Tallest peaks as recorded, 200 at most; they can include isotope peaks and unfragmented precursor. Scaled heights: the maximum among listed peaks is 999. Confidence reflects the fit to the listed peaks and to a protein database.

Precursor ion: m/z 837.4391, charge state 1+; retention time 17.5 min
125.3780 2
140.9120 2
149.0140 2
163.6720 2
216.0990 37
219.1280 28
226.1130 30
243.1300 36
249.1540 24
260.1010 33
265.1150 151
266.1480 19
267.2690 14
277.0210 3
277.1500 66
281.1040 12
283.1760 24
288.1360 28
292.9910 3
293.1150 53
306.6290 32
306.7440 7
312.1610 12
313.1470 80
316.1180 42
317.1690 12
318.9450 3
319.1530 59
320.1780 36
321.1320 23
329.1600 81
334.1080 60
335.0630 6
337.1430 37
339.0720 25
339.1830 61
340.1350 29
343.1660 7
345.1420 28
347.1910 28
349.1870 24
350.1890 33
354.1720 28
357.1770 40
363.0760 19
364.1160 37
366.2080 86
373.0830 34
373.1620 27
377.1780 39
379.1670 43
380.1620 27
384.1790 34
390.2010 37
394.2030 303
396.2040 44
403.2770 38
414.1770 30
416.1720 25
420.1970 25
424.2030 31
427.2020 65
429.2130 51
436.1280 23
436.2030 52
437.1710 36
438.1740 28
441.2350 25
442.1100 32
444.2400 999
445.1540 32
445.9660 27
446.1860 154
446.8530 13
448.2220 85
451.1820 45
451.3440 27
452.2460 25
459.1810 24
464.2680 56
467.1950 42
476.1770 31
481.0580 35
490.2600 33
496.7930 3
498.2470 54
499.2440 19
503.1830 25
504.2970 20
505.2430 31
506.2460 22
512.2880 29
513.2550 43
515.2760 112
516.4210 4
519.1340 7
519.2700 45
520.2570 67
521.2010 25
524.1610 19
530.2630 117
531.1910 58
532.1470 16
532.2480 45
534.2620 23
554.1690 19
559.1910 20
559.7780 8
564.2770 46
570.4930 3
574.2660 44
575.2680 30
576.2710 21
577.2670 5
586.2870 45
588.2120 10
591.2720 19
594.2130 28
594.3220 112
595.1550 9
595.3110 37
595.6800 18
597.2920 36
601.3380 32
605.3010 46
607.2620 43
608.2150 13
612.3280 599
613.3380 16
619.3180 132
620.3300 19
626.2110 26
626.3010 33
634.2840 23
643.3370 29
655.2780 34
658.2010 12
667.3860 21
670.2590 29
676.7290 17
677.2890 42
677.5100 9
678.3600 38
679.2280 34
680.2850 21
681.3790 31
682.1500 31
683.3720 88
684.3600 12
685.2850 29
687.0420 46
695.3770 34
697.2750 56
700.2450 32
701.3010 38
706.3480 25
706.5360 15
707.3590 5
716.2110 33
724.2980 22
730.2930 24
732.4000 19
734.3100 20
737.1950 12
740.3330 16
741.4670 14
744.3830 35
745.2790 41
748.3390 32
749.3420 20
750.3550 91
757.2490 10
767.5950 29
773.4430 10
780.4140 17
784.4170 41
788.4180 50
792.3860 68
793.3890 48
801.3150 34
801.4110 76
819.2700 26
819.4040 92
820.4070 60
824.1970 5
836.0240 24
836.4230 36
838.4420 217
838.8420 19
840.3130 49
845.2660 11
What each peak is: y2 219.1280, b3 226.1130, PAP internal 266.1480, PQS internal 313.1470, y3 347.1910, a5 366.2080, APQS internal 384.1790, b5 394.2030, y4-NH3 427.2020, y4 444.2400, y5-NH3 498.2470, y5-NH3 13C 499.2440, y5 515.2760, y6-H2O 594.3220, y6-NH3 595.3110, y6 612.3280, y6 13C 613.3380, b7 619.3180, b7 13C 620.3300, y7 683.3720, b8 706.3480, b8 13C 707.3590, y8 780.4140, precursor-H2O 819.4040, precursor-H2O 13C 820.4070
Possible identities: {"GPAPAPQSL": "confident"}
Mods: none
Chemical formula: C37H60N10O12
Monoisotopic mass: 836.4392 Da
Bond coverage: 8 of 8
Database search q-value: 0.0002
Protein's organism: Homo sapiens
Residues the ladder does not order: none

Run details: Organism(s): Homo sapiens. Experimental condition: material: pleural effusion cells; clinical group: epithelioid malignant pleural mesothelioma; extract: HLA class I peptides (W6/32 immunoprecipitation). Data were acquired on peptides that had not been treated with a protease. The spectra were recorded on Bruker Daltonics timsTOF series.